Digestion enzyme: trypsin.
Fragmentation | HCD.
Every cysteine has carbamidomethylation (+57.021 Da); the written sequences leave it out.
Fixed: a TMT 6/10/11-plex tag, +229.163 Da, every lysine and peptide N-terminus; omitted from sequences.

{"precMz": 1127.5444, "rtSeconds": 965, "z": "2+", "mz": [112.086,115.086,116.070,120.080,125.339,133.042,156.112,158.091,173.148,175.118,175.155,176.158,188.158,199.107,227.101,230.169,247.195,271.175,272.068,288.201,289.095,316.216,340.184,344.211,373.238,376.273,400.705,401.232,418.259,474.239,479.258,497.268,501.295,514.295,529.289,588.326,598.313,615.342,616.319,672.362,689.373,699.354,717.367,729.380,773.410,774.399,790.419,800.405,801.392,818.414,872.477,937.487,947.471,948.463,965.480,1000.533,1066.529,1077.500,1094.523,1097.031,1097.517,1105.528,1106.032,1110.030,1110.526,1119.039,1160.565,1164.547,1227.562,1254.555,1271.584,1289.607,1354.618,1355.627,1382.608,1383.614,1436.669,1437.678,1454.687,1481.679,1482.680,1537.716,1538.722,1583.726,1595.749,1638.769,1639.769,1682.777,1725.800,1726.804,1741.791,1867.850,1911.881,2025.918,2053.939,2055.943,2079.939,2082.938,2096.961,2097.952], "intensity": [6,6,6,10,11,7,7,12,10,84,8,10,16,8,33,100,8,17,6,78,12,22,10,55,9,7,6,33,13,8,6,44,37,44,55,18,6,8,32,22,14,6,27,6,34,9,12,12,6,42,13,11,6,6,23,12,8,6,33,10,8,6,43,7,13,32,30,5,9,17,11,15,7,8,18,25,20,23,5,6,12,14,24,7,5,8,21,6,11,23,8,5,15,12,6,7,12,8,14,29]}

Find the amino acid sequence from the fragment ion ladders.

Precursor (2+) at m/z 1127.5444: neutral mass 2253.074 Da.

y-ion ladder, read starting at the C-terminus, from H2O plus a proton (19.018):
y1 175.118: +156.100 = R
y2 288.201: +113.083 = L/I
y4 514.295: +226.094 = a gap that fits E + P (order open)
y5 615.342: +101.047 = T
y6 672.362: +57.020 = G
y7 773.410: +101.048 = T
y8 872.477: +99.067 = V
y9 1000.533: +128.056 = Q
y10 1160.565: +160.032 = C(+57.02)
y11 1289.607: +129.042 = E
y12 1436.669: +147.062 = F
y13 1537.716: +101.047 = T
y14 1638.769: +101.053 = T
y15 1725.800: +87.031 = S
How far from the last y ion to MH+? 528.28 = unidentified residues

b series, N-terminal residue first, counted from a proton (1.007):
b1 344.211: +343.204 = N with the terminal +229.16
b2 401.232: +57.021 = G
b3 529.289: +128.057 = Q
b4 616.319: +87.030 = S
b5 717.367: +101.048 = T
b6 818.414: +101.047 = T
b7 965.480: +147.066 = F
b8 1094.523: +129.043 = E
b9 1254.555: +160.032 = C(+57.02)
b10 1382.608: +128.053 = Q
b11 1481.679: +99.071 = V

The steps fix NGQSTTFECQVTGT[gap 226.094]LR, where a mass stands for residues that they leave open. L = Leu or Ile.

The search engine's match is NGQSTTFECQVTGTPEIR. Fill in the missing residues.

226.094: PE, 226.095 by calculation
The whole peptide comes to 2253.090 Da, against 2253.074 measured.

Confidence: 99%
Peak identities: 112.09 [R-NH3 immonium] | 120.08 [F immonium] | 133.04 [C(cam) immonium] | 158.09 [y1-NH3] | 175.12 [y1] | 199.11 [int. TP] | 227.10 [int. PE] | 230.17 [whole tag] | 271.18 [y2-NH3] | 288.20 [y2] | 289.10 [int. CQ] | 316.22 [a1] | 340.18 [int. PEI] | 344.21 [b1] | 373.24 [a2] | 401.23 [b2] | 497.27 [y4-NH3] | 501.30 [a3] | 514.30 [y4] | 529.29 [b3] | 588.33 [a4] | 598.31 [b4-H2O] | 615.34 [y5] | 616.32 [b4] | 672.36 [y6] | 689.37 [a5] | 699.35 [b5-H2O] | 717.37 [b5] | 773.41 [y7] | 790.42 [a6] | 800.41 [b6-H2O] | 801.39 [b6-NH3] | 818.41 [b6] | 872.48 [y8] | 937.49 [a7] | 947.47 [b7-H2O] | 948.46 [b7-NH3] | 965.48 [b7] | 1000.53 [y9] | 1066.53 [a8] | 1077.50 [b8-NH3] | 1094.52 [b8] | 1119.04 [parent-NH3^2+] | 1160.57 [y10] | 1254.56 [b9] | 1271.58 [y11-H2O] | 1289.61 [y11] | 1354.62 [a10] | 1355.63 [a10 M+1] | 1382.61 [b10] | 1383.61 [b10 M+1] | 1436.67 [y12] | 1437.68 [y12 M+1] | 1481.68 [b11] | 1537.72 [y13] | 1538.72 [y13 M+1] | 1638.77 [y14] | 1725.80 [y15]